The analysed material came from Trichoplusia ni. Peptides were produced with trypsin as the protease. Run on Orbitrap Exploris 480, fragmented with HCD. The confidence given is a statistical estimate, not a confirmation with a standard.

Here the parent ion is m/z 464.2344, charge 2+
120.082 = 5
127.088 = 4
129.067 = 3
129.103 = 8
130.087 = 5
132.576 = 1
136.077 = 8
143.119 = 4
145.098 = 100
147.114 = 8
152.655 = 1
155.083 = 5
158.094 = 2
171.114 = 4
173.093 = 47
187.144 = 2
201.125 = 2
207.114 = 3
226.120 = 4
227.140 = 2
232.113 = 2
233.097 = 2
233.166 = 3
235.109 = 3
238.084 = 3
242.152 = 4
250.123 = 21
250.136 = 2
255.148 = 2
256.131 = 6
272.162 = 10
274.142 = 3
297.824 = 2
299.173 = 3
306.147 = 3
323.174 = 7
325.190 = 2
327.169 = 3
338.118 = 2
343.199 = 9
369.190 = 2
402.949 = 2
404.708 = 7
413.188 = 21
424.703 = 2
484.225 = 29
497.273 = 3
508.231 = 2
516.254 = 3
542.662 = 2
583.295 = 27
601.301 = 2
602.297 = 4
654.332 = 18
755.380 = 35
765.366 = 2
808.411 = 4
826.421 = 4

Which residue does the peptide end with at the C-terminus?
Lysine, written K.

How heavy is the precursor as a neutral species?
By the relation M = (m/z − 1.00728) × 2, M is 926.454 Da.

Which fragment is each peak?
129.103 is y1-H2O, 130.087 is y1-NH3, 136.077 is immonium Y, 143.119 is int. AV-CO, 145.098 is a2, 147.114 is y1, 155.083 is b2-H2O, 171.114 is int. AV, 173.093 is b2, 207.114 is int. AY-CO, 232.113 is y2-H2O, 233.097 is y2-NH3, 235.109 is int. AY, 242.152 is int. AVA, 250.123 is y2, 256.131 is b3-H2O, 272.162 is int. TAV, 274.142 is b3, 327.169 is b4-H2O, 338.118 is int. AYC, 343.199 is int. ATAV, 369.190 is y7-H2O(2+), 404.708 is y8-H2O(2+), 413.188 is y3, 484.225 is y4, 497.273 is b6-H2O, 583.295 is y5, 654.332 is y6, 755.380 is y7, 808.411 is y8-H2O, 826.421 is y8

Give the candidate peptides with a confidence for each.
TATAVAYCK
Posterior probability: 0.99
Also possible: n/a

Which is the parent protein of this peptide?
Small ribosomal subunit protein uS9 (LOC113500369, A0A7E5W8Z9), residues 30 to 38.

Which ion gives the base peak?
m/z 145.098, ion a2, the first 2 residues (TA), charge 1+, minus CO.